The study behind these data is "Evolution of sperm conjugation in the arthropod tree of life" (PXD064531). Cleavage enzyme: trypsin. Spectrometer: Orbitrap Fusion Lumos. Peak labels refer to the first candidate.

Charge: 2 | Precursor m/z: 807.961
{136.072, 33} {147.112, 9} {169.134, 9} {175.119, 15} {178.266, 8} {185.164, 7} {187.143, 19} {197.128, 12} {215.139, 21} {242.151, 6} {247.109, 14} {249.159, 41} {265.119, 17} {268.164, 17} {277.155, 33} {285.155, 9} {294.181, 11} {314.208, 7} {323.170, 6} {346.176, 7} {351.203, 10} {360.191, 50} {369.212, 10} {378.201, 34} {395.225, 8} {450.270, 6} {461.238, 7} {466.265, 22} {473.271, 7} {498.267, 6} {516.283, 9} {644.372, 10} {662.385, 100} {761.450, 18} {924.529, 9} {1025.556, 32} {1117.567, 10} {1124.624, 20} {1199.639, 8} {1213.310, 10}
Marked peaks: 147.11 (y(1) +K), 294.18 (y(2) +F), 395.23 (y(3) +T), 466.27 (y(4) +A), 662.39 (y(6) +PV), 761.45 (y(7) +V), 924.53 (y(8) +Y), 1025.56 (y(9) +T), 1124.62 (y(10) +V), 277.16 (b(2) +LY), 378.20 (b(3) +T), 644.37 (y(6)-H2O), 360.19 (b(3)-H2O), 473.27 (b(4)-H2O), 249.16 (a(2)), 169.13 (internal VP-CO), 187.14 (internal TL-CO), 197.13 (internal VP), 215.14 (internal TL), 247.11 (internal YT-H2O), 265.12 (internal YT), 268.16 (internal PVA), 314.21 (internal TLV), 369.21 (internal PVAT), 461.24 (internal TYVP), 516.28 (internal PVATF)
Peptide: LYTLVTYVPVATFK
Confidence in the match: very strong
Other contenders: none
Modifications: none | Protein: Large ribosomal subunit protein eL31 (g.10923, A0A1B6FD82) | Precursor neutral mass: 1613.907 Da | Residues the ladder does not order: L1-Y2, P9-V10